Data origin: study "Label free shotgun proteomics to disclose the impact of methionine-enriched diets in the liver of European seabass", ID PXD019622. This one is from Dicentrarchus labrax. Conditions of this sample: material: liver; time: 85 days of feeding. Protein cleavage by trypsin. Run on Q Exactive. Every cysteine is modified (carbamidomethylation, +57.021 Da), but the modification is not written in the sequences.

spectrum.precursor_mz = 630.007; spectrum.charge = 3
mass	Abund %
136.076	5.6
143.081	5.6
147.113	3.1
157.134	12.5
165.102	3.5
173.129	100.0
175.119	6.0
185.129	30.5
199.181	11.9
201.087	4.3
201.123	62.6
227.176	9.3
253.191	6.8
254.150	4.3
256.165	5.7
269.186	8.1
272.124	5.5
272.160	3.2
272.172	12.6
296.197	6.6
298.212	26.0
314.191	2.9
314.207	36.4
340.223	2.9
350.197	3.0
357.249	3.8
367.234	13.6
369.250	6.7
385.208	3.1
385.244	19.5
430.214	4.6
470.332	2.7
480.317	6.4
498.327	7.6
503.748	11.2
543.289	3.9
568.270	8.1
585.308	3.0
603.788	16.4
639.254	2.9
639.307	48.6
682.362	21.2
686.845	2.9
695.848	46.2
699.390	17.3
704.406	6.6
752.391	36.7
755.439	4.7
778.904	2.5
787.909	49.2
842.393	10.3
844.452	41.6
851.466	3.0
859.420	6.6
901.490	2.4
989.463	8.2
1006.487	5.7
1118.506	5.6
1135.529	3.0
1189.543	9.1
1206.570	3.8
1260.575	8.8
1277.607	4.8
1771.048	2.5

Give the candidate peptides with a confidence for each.
SLLALIAAEFCPSSRPR
Assignment confidence: almost certain, 99%

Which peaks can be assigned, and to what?
y1 175.119 | y2 272.172 | y6 699.390 | y6++ 350.197 | y7 859.420 | y7++ 430.214 | y8 1006.487 | y8++ 503.748 | y9 1135.529 | y9++ 568.270 | y10 1206.570 | y10++ 603.788 | y11 1277.607 | y11++ 639.307 | y12++ 695.848 | y13++ 752.391 | y14++ 787.909 | y15++ 844.452 | b2 201.123 | b3 314.207 | b4 385.244 | b5 498.327 | y5-NH3 585.308 | y6-NH3 682.362 | y7-NH3 842.393 | y8-NH3 989.463 | y9-NH3 1118.506 | y10-NH3 1189.543 | y11-NH3 1260.575 | y12-H2O++ 686.845 | y14-H2O++ 778.904 | b3-H2O 296.197 | b4-H2O 367.234 | b5-H2O 480.317 | a2 173.129 | a4 357.249 | a5 470.332 | internal AA 143.081 | internal LA-CO 157.134 | internal LA 185.129 | internal LL-CO 199.181 | internal AE 201.087 | internal LL 227.176 | internal IAA 256.165 | internal AAE 272.124 | internal LLA 298.212 | internal ALIA 369.250 | internal IAAE 385.208

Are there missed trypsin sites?
Missed cleavages: none.

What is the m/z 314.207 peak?
m/z 314.207 is due to b3, that is, the first 3 residues (SLL), charge 1+.